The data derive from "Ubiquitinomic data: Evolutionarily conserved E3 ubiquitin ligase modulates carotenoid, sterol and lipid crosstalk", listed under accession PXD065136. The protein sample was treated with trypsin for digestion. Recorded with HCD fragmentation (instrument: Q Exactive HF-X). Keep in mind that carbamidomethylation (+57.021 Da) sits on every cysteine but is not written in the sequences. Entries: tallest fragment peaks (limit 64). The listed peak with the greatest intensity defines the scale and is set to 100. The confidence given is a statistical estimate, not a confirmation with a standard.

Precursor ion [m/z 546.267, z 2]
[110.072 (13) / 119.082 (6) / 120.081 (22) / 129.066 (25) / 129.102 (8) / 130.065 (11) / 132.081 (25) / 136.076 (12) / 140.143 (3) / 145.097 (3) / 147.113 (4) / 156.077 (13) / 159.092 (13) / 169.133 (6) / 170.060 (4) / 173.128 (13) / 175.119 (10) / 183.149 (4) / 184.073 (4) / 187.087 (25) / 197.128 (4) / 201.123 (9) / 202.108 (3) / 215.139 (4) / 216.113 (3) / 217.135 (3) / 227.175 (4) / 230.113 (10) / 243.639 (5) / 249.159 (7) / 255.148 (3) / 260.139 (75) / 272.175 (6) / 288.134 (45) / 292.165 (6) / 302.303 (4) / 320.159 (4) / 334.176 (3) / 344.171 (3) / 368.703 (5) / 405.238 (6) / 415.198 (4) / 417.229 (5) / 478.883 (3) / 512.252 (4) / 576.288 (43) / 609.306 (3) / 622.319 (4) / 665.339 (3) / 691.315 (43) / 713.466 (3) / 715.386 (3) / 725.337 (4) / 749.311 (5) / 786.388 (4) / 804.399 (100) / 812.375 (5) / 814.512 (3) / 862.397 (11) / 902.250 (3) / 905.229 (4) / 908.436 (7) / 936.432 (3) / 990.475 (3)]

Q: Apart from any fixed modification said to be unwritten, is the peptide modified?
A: No modifications to list.

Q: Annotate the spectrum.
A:
159.092	imm W
175.119	y1
260.139	a2
288.134	b2
344.171	y2-17
415.198	int. WLD
576.288	y4
691.315	y5
786.388	y6-18
804.399	y6
990.475	y7

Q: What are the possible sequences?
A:
1. TWLDTNWR - 99%

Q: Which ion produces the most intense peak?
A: The ion at m/z 804.399 is y6, corresponding to the last 6 residues (LDTNWR), charge 1+.